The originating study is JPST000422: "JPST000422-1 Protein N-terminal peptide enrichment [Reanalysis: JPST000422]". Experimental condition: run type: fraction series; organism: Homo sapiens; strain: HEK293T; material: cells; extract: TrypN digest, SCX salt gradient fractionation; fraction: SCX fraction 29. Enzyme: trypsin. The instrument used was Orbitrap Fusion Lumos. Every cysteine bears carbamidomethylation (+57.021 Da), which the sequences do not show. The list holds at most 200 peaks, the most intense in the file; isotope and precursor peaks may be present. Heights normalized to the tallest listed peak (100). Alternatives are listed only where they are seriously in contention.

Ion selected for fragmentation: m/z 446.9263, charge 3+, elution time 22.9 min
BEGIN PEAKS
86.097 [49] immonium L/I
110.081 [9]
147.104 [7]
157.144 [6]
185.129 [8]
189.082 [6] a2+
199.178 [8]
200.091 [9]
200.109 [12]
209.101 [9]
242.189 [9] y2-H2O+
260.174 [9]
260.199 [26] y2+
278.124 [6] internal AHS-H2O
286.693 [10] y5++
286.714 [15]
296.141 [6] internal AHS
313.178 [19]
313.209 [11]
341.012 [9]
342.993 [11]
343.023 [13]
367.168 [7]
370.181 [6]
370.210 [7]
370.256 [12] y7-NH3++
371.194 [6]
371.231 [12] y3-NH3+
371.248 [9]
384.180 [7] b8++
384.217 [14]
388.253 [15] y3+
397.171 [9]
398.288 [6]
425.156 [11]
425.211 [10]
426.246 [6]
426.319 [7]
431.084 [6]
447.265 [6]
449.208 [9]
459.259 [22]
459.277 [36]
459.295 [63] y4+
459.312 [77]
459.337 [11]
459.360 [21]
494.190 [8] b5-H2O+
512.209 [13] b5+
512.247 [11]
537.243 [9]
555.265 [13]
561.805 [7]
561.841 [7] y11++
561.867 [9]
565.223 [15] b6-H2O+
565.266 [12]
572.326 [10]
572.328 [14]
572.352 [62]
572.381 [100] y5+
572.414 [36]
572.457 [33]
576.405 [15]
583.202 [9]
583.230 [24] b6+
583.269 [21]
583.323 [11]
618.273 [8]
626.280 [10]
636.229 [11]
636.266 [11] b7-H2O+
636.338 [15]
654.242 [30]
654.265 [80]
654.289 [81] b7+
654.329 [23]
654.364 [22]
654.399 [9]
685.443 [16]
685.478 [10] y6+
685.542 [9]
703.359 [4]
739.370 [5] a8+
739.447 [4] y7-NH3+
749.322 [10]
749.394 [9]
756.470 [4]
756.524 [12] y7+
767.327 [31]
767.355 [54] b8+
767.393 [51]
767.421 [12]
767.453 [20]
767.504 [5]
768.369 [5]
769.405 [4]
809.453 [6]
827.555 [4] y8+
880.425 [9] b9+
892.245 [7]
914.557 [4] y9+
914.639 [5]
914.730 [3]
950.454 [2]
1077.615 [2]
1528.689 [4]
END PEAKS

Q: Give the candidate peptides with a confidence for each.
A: DTAHSAALLAQLK 0.99

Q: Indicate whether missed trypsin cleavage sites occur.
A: Missed sites: 0.

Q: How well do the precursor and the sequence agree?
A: Compared with the calculated m/z (446.9174), the error amounts to +20.0 ppm.

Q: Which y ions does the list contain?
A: y2, y3, y4, y5, y6, y7, y8, y9 and y11.